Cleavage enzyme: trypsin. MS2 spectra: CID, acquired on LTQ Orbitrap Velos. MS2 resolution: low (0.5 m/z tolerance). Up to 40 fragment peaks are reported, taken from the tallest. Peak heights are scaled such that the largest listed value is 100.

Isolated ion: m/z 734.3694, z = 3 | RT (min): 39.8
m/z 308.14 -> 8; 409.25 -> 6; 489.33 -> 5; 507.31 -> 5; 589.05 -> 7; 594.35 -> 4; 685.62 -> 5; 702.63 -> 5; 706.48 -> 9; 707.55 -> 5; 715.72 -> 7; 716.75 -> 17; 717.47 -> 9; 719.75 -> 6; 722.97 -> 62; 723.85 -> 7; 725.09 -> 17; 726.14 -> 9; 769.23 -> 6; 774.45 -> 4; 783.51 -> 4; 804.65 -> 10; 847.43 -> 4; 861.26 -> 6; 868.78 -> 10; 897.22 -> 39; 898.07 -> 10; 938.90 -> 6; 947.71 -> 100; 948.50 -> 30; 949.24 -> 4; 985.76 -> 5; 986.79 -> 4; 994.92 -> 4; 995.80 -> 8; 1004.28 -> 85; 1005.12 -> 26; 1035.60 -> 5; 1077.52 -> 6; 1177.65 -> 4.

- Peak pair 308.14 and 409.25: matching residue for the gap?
  The distance between the peaks is 101.11, which fits the residue mass of threonine (T), 101.05.

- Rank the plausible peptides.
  {"GHITGQAVEAFTQSGIDKEGR": "99%"}

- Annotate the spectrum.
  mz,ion
489.33,y4
717.47,y6
774.45,y7
861.26,y8
769.23,y14²⁺
804.65,y15²⁺
868.78,y16²⁺
897.22,y17²⁺
947.71,y18²⁺
1004.28,y19²⁺
308.14,b3
409.25,b4
594.35,b6
985.76,b19²⁺